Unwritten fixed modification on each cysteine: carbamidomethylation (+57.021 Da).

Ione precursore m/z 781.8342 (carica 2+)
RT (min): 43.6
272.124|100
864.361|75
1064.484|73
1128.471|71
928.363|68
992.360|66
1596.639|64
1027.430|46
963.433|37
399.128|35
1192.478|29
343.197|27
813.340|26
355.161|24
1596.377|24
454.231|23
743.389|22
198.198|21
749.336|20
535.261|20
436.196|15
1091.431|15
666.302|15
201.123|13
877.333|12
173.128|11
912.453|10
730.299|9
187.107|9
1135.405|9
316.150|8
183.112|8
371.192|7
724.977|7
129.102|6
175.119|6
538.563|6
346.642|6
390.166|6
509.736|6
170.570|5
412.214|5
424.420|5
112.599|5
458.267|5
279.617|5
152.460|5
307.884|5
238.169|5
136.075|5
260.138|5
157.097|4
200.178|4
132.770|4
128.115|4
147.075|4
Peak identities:
| m/z | ion |
|---|---|
| 129.102 | a2 |
| 136.075 | imm Y |
| 157.097 | b2 |
| 175.119 | y1 |
| 272.124 | b3 |
| 316.150 | internal DVT |
| 343.197 | a4 |
| 371.192 | b4 |
| 436.196 | y4 |
| 454.231 | b5-H2O |
| 535.261 | y5-CH4SO |
| 666.302 | y6-CH4SO |
| 730.299 | y6 |
| 813.340 | y7-CH4SO |
| 877.333 | y7 |
| 928.363 | y8-CH4SO |
| 992.360 | y8 |
| 1027.430 | y9-CH4SO |
| 1091.431 | y9 |
| 1192.478 | y10 |
Assignment: VGDVTVDM[+15.9949]MYGGM[+15.9949]R - 90% / VGDVTVDMM[+15.9949]YGGM[+15.9949]R - 5%
The doubt is over which residue is modified.
Chemical formula: C63H103N17O23S3
Theoretical neutral mass: 1561.6575 Da
Precursor mass error: -2.3 ppm
Intensity explained: 45%
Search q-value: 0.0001
Taxon: Schistosoma mansoni
Neutral mass: 1561.654 Da

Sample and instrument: Sample species: Schistosoma mansoni. Conditions of this sample: material: esophageal fragment of adult worm; time: adult, 45 days after mouse infection. The digest was prepared with trypsin. Analysis was carried out on Q Exactive HF.